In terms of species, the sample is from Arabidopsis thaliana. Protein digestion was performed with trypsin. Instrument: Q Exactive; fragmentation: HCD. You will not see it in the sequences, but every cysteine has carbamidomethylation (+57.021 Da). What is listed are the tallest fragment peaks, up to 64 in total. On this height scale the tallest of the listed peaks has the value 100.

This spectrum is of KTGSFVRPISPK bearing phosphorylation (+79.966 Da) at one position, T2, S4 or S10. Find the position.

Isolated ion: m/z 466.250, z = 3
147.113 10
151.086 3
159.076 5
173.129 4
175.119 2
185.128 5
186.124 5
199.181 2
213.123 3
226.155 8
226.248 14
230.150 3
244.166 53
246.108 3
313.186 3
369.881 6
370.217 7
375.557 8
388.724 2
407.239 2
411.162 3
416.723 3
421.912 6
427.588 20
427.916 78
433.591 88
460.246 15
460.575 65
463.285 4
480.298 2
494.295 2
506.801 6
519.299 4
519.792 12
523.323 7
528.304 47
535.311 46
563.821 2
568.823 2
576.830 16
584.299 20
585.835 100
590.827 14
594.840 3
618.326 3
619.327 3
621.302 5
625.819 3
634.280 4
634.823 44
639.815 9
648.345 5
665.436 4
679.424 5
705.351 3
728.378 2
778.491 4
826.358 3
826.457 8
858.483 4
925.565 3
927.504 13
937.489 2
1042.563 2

The fragment evidence, b7^2 at 388.724, y3 at 411.162 and y5 at 621.302, agrees with S10 but not with S4. S10 accounts for y3 at 411.162, y10^2 at 584.299 and y5 at 621.302, which T2 cannot do. Position of the modification: S10. Written out: KTGSFVRPIS[+79.9663]PK.

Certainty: 99%
Fragment assignments:
- 147.11: y1
- 159.08: internal TG
- 213.12: b2-17
- 226.16: y2-18
- 230.15: b2
- 244.17: y2
- 246.11: internal TGS
- 313.19: y3-98
- 388.72: b7^2
- 411.16: y3
- 433.59: p-98^3
- 460.25: p-18^3
- 460.58: p-17^3
- 463.29: y8-98^2
- 506.80: y9-98^2
- 523.32: y5-98
- 528.30: b10-98^2
- 535.31: y10-98^2
- 576.83: b11-98^2
- 584.30: y10^2
- 585.84: y11-98^2
- 621.30: y5
- 625.82: b11^2
- 634.82: y11^2
- 679.42: y6-98
- 778.49: y7-98
- 925.57: y8-98